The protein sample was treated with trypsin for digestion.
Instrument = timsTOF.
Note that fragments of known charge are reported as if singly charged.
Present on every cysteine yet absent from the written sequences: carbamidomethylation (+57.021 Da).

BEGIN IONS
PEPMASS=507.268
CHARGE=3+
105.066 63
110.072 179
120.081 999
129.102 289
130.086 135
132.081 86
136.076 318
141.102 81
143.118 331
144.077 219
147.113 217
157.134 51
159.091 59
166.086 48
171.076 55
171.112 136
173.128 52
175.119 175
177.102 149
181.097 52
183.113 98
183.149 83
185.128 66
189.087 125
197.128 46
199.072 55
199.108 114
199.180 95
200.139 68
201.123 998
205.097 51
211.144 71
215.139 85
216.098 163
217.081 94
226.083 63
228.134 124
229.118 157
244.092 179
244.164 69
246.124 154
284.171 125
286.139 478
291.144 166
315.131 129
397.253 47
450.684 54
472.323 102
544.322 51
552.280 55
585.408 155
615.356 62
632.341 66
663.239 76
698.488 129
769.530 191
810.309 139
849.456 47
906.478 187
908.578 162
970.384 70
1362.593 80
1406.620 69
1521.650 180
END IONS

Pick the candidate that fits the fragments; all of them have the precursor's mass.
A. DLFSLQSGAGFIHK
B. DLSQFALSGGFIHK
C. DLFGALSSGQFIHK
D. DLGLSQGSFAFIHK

Answer: D

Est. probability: 0.99
Peak assignments:
immonium H 110.072
immonium F 120.081
y1-H2O 129.102
y1-NH3 130.086
y1 147.113
a2 201.123
b2 229.118
y2 284.171
b3 286.139
y3 397.253
y4 544.322
y10-H2O++ 552.280
y5 615.356
y7 849.456
y8 906.478